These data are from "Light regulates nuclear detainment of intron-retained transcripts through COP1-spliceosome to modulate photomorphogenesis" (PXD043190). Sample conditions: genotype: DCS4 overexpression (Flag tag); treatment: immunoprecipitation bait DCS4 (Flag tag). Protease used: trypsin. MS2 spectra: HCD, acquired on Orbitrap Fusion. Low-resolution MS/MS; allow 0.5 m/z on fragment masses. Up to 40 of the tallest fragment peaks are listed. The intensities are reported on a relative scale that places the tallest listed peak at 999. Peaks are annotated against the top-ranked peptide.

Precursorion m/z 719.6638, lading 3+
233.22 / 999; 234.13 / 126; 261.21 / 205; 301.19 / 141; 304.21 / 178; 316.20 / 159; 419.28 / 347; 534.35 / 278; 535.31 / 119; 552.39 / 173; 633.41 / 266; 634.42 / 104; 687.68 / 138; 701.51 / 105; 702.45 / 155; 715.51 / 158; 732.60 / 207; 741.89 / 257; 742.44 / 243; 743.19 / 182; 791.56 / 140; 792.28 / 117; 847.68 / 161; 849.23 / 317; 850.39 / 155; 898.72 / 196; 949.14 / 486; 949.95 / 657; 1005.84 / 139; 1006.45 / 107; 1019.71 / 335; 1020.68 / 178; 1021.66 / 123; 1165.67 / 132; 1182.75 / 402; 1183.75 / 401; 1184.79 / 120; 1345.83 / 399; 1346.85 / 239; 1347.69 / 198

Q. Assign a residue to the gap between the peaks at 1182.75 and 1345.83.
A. Gap 163.08: tyrosine (Y), residue mass 163.06.

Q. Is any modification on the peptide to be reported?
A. No reportable modification.

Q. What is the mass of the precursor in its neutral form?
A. By the relation M = (m/z − 1.00728) × 3, M is 2155.970 Da.

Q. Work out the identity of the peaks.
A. 233.22 -> a_2 | 261.21 -> b_2 | 304.21 -> y_2 | 419.28 -> y_3 | 534.35 -> y_4 | 535.31 -> y_4 isotope | 633.41 -> y_5 | 634.42 -> y_5 isotope | 715.51 -> y_6-NH3 | 732.60 -> y_6 | 741.89 -> y_12^2+ | 791.56 -> y_13^2+ | 847.68 -> y_7 | 849.23 -> y_14^2+ | 898.72 -> y_15^2+ | 949.14 -> y_16^2+ | 1005.84 -> y_17^2+ or b_17^2+ | 1019.71 -> y_9 | 1020.68 -> y_9 isotope | 1165.67 -> y_10-NH3 | 1182.75 -> y_10 | 1345.83 -> y_11 | 1346.85 -> y_11 isotope

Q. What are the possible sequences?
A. FLTVDVHYYGDDVVDDRE (almost certain)

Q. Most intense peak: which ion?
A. m/z 233.22 is due to a_2, that is, the first 2 residues (FL), charge 1+, minus CO.

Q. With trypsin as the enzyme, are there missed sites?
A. 1, located after R17.

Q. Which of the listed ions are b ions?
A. b2.

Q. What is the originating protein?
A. ATP-dependent RNA helicase DEAH11, chloroplastic (At4g01020, P0CE10), residues 1064 to 1081 (other genes whose proteins hold it: 2).